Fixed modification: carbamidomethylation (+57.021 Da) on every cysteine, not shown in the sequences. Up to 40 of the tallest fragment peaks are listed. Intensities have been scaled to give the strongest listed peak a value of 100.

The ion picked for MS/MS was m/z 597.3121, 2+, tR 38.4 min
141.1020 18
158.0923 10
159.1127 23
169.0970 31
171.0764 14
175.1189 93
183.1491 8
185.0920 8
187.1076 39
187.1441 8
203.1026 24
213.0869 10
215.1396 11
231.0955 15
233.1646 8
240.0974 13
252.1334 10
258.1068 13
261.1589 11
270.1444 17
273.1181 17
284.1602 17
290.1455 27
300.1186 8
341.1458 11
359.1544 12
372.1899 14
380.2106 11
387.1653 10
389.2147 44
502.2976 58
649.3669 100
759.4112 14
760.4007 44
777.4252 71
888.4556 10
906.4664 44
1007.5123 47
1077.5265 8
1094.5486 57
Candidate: VSTEQFLVDR - very strong, 99%
Intensity explained: 89%
Cleavages seen: 9 of 9
Protein: Catalase-peroxidase (katG, A0A175WC99)
Location: 606-615
Observed mass: 1192.610 Da
Peaks accounted for: 158.09 (y1-NH3); 159.11 (a2); 169.10 (b2-H2O); 175.12 (y1); 187.11 (b2); 203.10 (int. TE-CO); 213.09 (int. TE-H2O); 231.10 (int. TE); 233.16 (int. FL-CO); 240.10 (int. EQ-H2O); 258.11 (int. EQ); 261.16 (int. FL); 270.14 (b3-H2O); 273.12 (y2-NH3); 290.15 (y2); 341.15 (int. TEQ-H2O); 359.15 (int. TEQ); 372.19 (y3-NH3); 380.21 (y6-H2O++); 389.21 (y3); 502.30 (y4); 649.37 (y5); 759.41 (y6-H2O); 760.40 (y6-NH3); 777.43 (y6); 888.46 (y7-H2O); 906.47 (y7); 1007.51 (y8); 1077.53 (y9-NH3); 1094.55 (y9)

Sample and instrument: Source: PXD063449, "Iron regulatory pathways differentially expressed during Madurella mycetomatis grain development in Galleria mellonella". The sample analysed here came from Madurella mycetomatis. Recorded for this sample: strain: MM55; material: mycelia; treatment: iron limitation; time: 7 days; medium: iron-deplete yeast nitrogen base with glucose and glutamine, pH 6.5; extract: SDS lysate, FASP tryptic digest. Cleaved with trypsin. These are HCD spectra acquired on Q Exactive.